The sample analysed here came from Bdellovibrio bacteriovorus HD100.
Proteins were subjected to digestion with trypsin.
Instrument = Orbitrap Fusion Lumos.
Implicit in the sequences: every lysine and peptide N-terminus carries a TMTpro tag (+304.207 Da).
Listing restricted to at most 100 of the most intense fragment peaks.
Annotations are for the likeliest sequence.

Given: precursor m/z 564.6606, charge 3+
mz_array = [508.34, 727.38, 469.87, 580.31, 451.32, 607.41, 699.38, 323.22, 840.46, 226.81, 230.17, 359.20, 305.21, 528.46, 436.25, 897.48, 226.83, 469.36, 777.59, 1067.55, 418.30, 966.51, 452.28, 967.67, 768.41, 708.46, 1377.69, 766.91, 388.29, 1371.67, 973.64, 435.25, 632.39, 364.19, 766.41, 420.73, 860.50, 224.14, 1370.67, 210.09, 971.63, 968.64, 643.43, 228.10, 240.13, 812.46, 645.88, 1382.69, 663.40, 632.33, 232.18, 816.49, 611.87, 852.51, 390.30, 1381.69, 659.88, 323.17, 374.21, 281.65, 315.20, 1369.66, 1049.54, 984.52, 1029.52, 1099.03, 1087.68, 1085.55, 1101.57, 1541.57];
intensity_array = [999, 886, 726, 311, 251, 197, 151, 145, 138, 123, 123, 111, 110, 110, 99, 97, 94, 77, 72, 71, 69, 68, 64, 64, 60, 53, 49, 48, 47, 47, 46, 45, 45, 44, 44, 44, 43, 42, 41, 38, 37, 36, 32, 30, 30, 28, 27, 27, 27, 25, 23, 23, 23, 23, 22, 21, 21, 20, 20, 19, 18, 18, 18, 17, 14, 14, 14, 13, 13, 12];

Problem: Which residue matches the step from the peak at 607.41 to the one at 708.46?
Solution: The peaks are 101.05 apart, matching threonine (T) with residue mass 101.05.

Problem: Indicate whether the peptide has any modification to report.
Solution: No modification to report.

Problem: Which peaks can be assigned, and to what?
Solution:
mz,ion
451.32,y1
508.34,y2
607.41,y3
708.46,y4
852.51,y6
436.25,b1
580.31,b3
727.38,b4
840.46,b5
897.48,b6
984.52,b7
966.51,b7-H2O
1067.55,b8-H2O
699.38,a4
812.46,a5
305.21,whole tag

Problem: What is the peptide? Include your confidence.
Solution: MSGFLGSTVGK (99%)

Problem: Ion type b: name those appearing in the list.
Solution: b1, b3, b4, b5, b6 and b7.

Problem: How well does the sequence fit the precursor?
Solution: A theoretical m/z of 564.6597 puts the error at +1.6 ppm.

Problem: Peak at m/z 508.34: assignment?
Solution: You are looking at y2 at m/z 508.34, which corresponds to the last 2 residues (GK), charge 1+.